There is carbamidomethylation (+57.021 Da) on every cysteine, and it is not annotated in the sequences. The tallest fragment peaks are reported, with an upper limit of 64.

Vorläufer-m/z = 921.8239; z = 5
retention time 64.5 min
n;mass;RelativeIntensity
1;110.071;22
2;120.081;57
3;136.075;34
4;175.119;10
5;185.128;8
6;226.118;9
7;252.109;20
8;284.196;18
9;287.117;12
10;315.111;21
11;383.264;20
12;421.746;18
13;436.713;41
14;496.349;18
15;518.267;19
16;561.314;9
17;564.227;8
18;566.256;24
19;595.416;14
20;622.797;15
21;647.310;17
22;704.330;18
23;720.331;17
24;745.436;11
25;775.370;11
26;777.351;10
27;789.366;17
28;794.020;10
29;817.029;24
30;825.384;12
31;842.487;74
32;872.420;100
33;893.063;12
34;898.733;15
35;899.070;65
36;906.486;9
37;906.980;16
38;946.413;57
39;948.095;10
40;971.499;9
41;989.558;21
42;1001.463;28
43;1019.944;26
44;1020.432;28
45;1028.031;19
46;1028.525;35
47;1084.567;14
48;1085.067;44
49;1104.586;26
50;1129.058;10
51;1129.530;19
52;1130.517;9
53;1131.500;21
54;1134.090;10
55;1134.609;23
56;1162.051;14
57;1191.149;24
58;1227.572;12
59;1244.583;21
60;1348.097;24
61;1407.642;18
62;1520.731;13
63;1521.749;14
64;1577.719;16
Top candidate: RPSYTN[Deamidated]GPQEIYIQQGN[Deamidated]GIFGMIFPGCPSTYQEPQESQQR (0.65); or RPSYTN[Deamidated]GPQEIYIQ[Deamidated]QGNGIFGMIFPGCPSTYQEPQESQQR (0.10); or other (0.25)
Interpreted peaks for the first candidate:
ion	m/z
F immonium	120.081
Y immonium	136.075
y1	175.119
int(PQ)	226.118
int(PGC)	315.111
y7^2+	436.713
y4	518.267
int(PSYTN[Deamidated])	564.227
b10^2+	566.256
b11^2+	622.797
y5	647.310
b12^2+	704.330
b6	720.331
y6	775.370
b7	777.351
y13^2+	789.366
y7	872.420
y16^2+	946.413
y8	1001.463
y17^2+	1019.944
y9	1129.530
b10	1131.500
b21^2+	1162.051
b22^2+	1227.572
b11	1244.583
b12	1407.642
b13	1520.731
y13	1577.719

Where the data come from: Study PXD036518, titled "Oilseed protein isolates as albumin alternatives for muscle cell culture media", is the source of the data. The sample: organism: Glycine max; material: soybean protein isolate; extract: alkaline extraction, acid precipitation, soluble at pH 7.2, ultrafiltration 3 kDa. Protease: trypsin. Mass spectrometer Orbitrap Exploris 480, fragmentation HCD.